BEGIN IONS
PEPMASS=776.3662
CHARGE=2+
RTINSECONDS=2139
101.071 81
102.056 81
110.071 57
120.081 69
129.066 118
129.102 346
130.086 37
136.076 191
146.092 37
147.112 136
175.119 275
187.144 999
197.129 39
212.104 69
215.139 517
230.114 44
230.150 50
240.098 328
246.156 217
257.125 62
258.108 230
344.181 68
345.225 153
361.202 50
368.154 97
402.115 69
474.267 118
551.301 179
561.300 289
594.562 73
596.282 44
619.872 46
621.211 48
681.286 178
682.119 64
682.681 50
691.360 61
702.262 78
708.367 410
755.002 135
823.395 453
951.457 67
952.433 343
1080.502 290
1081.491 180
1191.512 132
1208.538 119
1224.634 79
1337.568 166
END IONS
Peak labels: {"175.119": "y1+", "246.156": "y2+", "345.225": "y3+", "474.267": "y4+", "561.300": "y5+", "708.367": "y6+", "823.395": "y7+", "952.433": "y8+", "1080.502": "y9+", "215.139": "b2+", "344.181": "b3+", "197.129": "b2-H2O+", "187.144": "a2+", "230.114": "int(EQ-CO)", "240.098": "int(EQ-H2O)", "257.125": "int(QQ)", "258.108": "int(EQ)", "101.071": "imm Q", "102.056": "imm E", "120.081": "imm F"}
Sequence: TLEQQEN(+0.98)FSEVAR
Estimated probability: 99%
Modified residues: deamidation on N7
Molecular formula: C65H102N18O26
Calculated monoisotopic mass: 1550.7213 Da
Precursor mass error: -2.2 ppm
Explained intensity: 63%
Backbone bonds with an ion: 11 of 12
Protein: Ankyrin-2 (Ank2, Q8C8R3)
Protein positions: 1324-1336
Measured neutral mass: 1550.718 Da
Order taken from the database: T1-L2

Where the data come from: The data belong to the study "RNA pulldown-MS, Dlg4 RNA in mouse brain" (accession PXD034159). The sample analysed here came from Mus musculus. Recorded for this sample: material: brain lysate; extract: RNA pulldown eluate (biotin elution). enzyme=trypsin. Measured on Q Exactive HF.